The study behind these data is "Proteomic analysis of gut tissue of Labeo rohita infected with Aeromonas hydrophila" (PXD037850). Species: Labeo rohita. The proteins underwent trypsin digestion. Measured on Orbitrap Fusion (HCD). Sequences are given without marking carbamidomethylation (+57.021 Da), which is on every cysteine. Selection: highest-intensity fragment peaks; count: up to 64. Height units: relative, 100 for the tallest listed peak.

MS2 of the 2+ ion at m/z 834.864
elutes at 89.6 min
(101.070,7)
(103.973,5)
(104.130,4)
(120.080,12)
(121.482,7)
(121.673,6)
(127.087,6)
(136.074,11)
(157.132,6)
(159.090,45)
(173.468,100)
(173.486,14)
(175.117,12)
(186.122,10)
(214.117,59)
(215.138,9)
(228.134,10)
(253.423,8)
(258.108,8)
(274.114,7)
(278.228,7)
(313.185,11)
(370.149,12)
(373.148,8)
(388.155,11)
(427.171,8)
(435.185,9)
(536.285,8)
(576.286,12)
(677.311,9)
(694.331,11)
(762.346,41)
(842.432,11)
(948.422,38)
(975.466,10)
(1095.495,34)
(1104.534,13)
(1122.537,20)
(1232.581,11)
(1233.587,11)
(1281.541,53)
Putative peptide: NSWGEFWGESGWAR, very likely
Calculated mass: 1667.7117 Da
Share of listed intensity explained: 42%
Backbone bonds with an ion: 6 of 13
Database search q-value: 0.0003
From protein: Cathepsin Z-like protein (ROHU_021706, A0A498N921)
Measured neutral mass: 1667.713 Da
Order not shown by the fragments: N1-W3, G4-E5, G8-E9, S10-A13
Peak annotations:
- immonium F, 120.080
- immonium W, 159.090
- y1, 175.117
- internal SW, 274.114
- b3-H2O, 370.149
- internal WGE, 373.148
- b3, 388.155
- b4-H2O, 427.171
- y5, 576.286
- y7, 762.346
- y8, 948.422
- y9, 1095.495
- y11, 1281.541